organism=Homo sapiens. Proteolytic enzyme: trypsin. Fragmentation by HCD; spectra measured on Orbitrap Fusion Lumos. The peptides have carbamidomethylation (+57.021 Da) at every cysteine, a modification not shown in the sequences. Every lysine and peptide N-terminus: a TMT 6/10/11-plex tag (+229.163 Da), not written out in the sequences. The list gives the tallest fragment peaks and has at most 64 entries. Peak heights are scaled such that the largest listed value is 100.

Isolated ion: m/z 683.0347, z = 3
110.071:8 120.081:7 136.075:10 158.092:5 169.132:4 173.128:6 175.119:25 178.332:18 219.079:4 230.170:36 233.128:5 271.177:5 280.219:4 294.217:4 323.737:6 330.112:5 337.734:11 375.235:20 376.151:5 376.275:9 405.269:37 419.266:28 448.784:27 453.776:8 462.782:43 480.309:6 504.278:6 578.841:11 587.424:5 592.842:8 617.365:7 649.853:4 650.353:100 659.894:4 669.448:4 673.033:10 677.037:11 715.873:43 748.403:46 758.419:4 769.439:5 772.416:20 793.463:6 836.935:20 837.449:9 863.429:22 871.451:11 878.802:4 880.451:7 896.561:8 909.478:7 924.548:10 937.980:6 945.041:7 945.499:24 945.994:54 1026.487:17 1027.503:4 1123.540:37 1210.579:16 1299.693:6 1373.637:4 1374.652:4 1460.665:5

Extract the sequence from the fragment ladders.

The 3+ precursor ion, m/z 683.0347, has neutral mass 2046.082 Da.

Reading from the C-terminal end, the y series starts at water plus a proton (19.018):
y1 175.119: +156.101 = R
y3 375.235: +200.116 = a gap that could be L/I + S, or T + V
y4 504.278: +129.043 = E
y5 617.365: +113.087 = L/I
y6 748.403: +131.038 = M
y7 863.429: +115.026 = D
y8 1026.487: +163.058 = Y
y9 1123.540: +97.053 = P
y10 1210.579: +87.039 = S
y11 1373.637: +163.058 = Y
y12 1460.665: +87.028 = S
Gap between the last y ion and the whole peptide (MH+): 586.42 = K(+229.16) with the terminal +229.16

b ions, from the N-terminus, starting at a proton (1.007):
b1 587.424: +586.417 = K(+229.16) with the terminal +229.16
b(n) 924.548: +337.124 = an unread stretch
b(n) 1299.693: +375.145 = an unread stretch

Together the steps give KSYSPYDMLE<200.116>R, with each open stretch written as its mass. Each L may be isoleucine.

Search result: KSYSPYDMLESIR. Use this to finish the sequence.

200.116 Da is SI, whose residues add up to 200.116.
Total: 2046.086 Da calculated, 2046.082 Da from the precursor.

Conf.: 99%
Peak identities: Y immonium = 136.075; y1-NH3 = 158.092; y1 = 175.119; tag ion = 230.170; y2-NH3 = 271.177; b1^2 = 294.217; b2^2 = 337.734; y3 = 375.235; internal-PYD = 376.151; b3^2 = 419.266; b4-H2O^2 = 453.776; b4^2 = 462.782; y4 = 504.278; b1 = 587.424; b6^2 = 592.842; y5 = 617.365; b7^2 = 650.353; prec-H2O^3 = 677.037; b8^2 = 715.873; y6 = 748.403; b9^2 = 772.416; b10^2 = 836.935; y7 = 863.429; b11-H2O^2 = 871.451; b11^2 = 880.451; a4 = 896.561; b4 = 924.548; y8 = 1026.487; y9 = 1123.540; y10 = 1210.579; b7 = 1299.693; y11 = 1373.637; y12 = 1460.665